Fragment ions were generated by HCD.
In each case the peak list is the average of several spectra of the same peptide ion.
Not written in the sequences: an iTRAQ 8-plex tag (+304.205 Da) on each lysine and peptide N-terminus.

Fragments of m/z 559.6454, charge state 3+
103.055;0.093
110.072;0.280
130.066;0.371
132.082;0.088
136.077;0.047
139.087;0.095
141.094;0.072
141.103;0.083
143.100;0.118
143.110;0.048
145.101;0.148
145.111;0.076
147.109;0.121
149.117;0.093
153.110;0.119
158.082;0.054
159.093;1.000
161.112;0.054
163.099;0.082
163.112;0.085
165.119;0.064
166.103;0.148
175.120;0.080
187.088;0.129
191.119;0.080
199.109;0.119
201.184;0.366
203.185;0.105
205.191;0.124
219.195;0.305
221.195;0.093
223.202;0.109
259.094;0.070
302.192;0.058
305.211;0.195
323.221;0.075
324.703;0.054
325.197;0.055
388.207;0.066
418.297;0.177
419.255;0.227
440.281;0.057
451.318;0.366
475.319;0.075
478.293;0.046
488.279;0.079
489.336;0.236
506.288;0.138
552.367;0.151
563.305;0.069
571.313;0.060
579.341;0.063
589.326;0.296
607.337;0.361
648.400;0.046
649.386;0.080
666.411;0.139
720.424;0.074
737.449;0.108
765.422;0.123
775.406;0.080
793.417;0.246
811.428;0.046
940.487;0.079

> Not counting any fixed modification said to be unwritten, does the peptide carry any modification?
No modification to report.

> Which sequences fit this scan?
NSTWFANTK 0.99

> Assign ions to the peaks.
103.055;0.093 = unknown
110.072;0.280 = unknown
130.066;0.371 = unknown
132.082;0.088 = unknown
136.077;0.047 = unknown
139.087;0.095 = unknown
141.094;0.072 = unknown
141.103;0.083 = unknown
143.100;0.118 = unknown
143.110;0.048 = unknown
145.101;0.148 = unknown
145.111;0.076 = unknown
147.109;0.121 = unknown
149.117;0.093 = unknown
153.110;0.119 = unknown
158.082;0.054 = unknown
159.093;1.000 = immonium W
161.112;0.054 = unknown
163.099;0.082 = unknown
163.112;0.085 = unknown
165.119;0.064 = unknown
166.103;0.148 = unknown
175.120;0.080 = unknown
187.088;0.129 = unknown
191.119;0.080 = unknown
199.109;0.119 = unknown
201.184;0.366 = unknown
203.185;0.105 = unknown
205.191;0.124 = unknown
219.195;0.305 = unknown
221.195;0.093 = unknown
223.202;0.109 = unknown
259.094;0.070 = unknown
302.192;0.058 = unknown
305.211;0.195 = intact tag
323.221;0.075 = unknown
324.703;0.054 = y3-H2O++
325.197;0.055 = y3-NH3++
388.207;0.066 = unknown
418.297;0.177 = unknown
419.255;0.227 = b1+
440.281;0.057 = unknown
451.318;0.366 = y1+
475.319;0.075 = unknown
478.293;0.046 = a2+
488.279;0.079 = b2-H2O+
489.336;0.236 = unknown
506.288;0.138 = b2+
552.367;0.151 = y2+
563.305;0.069 = unknown
571.313;0.060 = unknown
579.341;0.063 = a3+
589.326;0.296 = b3-H2O+
607.337;0.361 = b3+
648.400;0.046 = y3-H2O+
649.386;0.080 = y3-NH3+
666.411;0.139 = y3+
720.424;0.074 = y4-NH3+
737.449;0.108 = y4+
765.422;0.123 = a4+
775.406;0.080 = b4-H2O+
793.417;0.246 = b4+
811.428;0.046 = unknown
940.487;0.079 = b5+

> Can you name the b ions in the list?
b1, b2, b3, b4 and b5.

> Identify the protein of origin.
Small ribosomal subunit protein uS3 (rpsC, P0A7V3), residues 19 to 27.

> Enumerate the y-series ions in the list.
y1, y2, y3 and y4.